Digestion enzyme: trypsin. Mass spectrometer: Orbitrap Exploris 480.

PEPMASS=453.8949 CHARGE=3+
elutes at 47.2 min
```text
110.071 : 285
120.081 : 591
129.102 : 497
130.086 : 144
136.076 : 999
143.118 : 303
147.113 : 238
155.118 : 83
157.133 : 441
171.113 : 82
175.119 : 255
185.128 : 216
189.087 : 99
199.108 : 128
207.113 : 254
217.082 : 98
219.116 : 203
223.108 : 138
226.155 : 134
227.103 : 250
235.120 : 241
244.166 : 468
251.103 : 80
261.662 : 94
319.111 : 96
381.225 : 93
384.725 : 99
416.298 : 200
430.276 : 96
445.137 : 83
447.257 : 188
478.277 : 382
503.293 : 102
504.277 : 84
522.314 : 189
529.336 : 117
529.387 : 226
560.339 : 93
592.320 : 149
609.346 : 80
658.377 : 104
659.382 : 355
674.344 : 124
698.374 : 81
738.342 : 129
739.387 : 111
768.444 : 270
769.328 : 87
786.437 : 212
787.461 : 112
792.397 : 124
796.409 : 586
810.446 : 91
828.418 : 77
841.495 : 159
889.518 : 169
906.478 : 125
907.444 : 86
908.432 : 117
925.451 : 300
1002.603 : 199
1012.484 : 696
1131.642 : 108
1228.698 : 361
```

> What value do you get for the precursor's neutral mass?
Neutral mass: 1358.663 Da; formula: (m/z − 1.00728) × 3.

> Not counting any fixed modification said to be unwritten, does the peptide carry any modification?
No, nothing to report.

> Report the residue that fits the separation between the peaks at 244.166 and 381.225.
Difference 137.059, in line with histidine (H) (residue mass 137.059).

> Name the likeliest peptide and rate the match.
LAYSEGFNPHPK, probability 0.99

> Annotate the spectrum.
y1 147.113
y2 244.166
y3 381.225
y4 478.277
y5 592.320
y6 739.387
y7 796.409
y8 925.451
y9 1012.484
b2 185.128
y1-H2O 129.102
y1-NH3 130.086
y2-H2O 226.155
y8-H2O 907.444
y8-NH3 908.432
a2 157.133
SE-CO internal 189.087
SE internal 217.082
YS-CO internal 223.108
PH internal 235.120
YS internal 251.103
immonium H 110.071
immonium F 120.081
immonium Y 136.076

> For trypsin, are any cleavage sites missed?
It has none.

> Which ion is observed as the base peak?
m/z 136.076, ion immonium Y, the immonium ion of tyrosine.